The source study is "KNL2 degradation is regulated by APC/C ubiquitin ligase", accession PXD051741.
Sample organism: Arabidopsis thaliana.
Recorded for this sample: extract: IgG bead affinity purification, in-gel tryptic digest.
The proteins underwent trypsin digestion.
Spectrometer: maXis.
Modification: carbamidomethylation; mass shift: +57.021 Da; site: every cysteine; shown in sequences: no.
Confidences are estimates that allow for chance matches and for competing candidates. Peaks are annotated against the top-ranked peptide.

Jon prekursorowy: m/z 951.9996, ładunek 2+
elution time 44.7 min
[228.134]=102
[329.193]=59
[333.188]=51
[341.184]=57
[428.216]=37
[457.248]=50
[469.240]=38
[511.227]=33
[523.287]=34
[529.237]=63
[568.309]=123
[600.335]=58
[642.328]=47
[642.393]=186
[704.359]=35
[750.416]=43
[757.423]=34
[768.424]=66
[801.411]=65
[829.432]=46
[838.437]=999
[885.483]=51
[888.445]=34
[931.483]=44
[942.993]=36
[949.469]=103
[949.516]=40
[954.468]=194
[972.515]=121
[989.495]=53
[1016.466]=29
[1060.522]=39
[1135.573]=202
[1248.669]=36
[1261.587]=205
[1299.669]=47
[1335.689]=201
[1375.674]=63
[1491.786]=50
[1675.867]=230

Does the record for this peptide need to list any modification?
No.

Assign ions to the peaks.
y3+ (333.188); y6+ (642.393); y7+ (757.423); y8+ (885.483); y9+ (972.515); y10+ (1135.573); y11+ (1248.669); y12+ (1335.689); y14+ (1491.786); y16+ (1675.867); y16++ (838.437); b2+ (228.134); b5+ (469.240); b6+ (568.309); b8+ (768.424); b9+ (931.483); y16-H2O++ (829.432); b8-H2O+ (750.416); parent-H2O++ (942.993); internal PSGV (341.184); internal PSGVS (428.216)

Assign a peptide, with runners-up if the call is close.
1. VQPSGVSIYSQDPVLSAR, probability 99%

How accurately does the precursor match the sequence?
The error is 0.0 ppm relative to the theoretical m/z of 951.9996.

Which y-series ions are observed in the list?
y3, y6, y7, y8, y9, y10, y11, y12, y14 and y16.

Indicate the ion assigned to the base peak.
m/z 838.437 is labelled y16++, which refers to the last 16 residues (PSGVSIYSQDPVLSAR), charge 2+.

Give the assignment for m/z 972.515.
The ion at m/z 972.515 is y9+, corresponding to the last 9 residues (SQDPVLSAR), charge 1+.